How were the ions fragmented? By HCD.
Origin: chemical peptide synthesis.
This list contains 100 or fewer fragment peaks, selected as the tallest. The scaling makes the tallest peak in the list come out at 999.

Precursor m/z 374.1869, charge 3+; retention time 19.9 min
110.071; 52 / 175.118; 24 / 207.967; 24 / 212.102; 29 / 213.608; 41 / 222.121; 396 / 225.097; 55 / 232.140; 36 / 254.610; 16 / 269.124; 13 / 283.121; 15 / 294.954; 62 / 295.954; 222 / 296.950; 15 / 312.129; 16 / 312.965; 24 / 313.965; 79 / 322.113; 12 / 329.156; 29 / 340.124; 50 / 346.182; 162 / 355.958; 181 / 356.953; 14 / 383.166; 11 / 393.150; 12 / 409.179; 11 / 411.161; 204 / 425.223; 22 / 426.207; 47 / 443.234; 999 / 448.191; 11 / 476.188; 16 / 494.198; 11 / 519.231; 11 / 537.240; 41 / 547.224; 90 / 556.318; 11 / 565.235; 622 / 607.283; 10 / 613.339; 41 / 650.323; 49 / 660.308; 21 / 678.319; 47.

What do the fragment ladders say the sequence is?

The neutral mass calculated from the precursor m/z 374.1869 and charge 3+ is 1119.539 Da.

From the C-terminus, the y series, with water plus one proton (19.018) as its origin:
y1 175.118: +156.100 = R
y2 232.140: +57.022 = G
y3 346.182: +114.042 = N
y4 443.234: +97.052 = P
y5 556.318: +113.084 = L/I
y6 613.339: +57.021 = G
From the final y ion to the full peptide (MH+): 507.21 = a gap that this step does not resolve

b ladder, read from the N-terminal end, beginning with a proton (1.007):
b2 225.097: +224.090 = maybe H + S; order not shown
b3 340.124: +115.027 = D
b4 411.161: +71.037 = A
b6 565.235: +154.074 = maybe G + P; order not shown
b7 678.319: +113.084 = L/I

From b 411.161, y 613.339 and the neutral mass: 97.05 = P

Partial sequence: <gap 224.090>DAPGLPNGR. Read L as L or I.

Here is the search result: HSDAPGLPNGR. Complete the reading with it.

- HS: calculated 224.091, observed 224.090
The whole peptide comes to 1119.542 Da, against 1119.539 measured.

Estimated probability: 99%
Peak annotations:
* 443.234 = y4
* 565.235 = b6
* 222.121 = y4^2
* 411.161 = b4
* 346.182 = y3
* 547.224 = b6-H2O
* 225.097 = b2
* 110.071 = H immonium
* 340.124 = b3
* 650.323 = a7
* 426.207 = y4-NH3
* 678.319 = b7
* 613.339 = y6
* 213.608 = y4-NH3^2
* 537.240 = a6
* 232.140 = y2
* 212.102 = internal PN
* 329.156 = y3-NH3
* 175.118 = y1
* 425.223 = y4-H2O
* 660.308 = b7-H2O
* 254.610 = b5^2
* 312.129 = a3
* 283.121 = b6^2
* 269.124 = internal PNG
* 393.150 = b4-H2O
* 322.113 = b3-H2O
* 383.166 = a4
* 556.318 = y5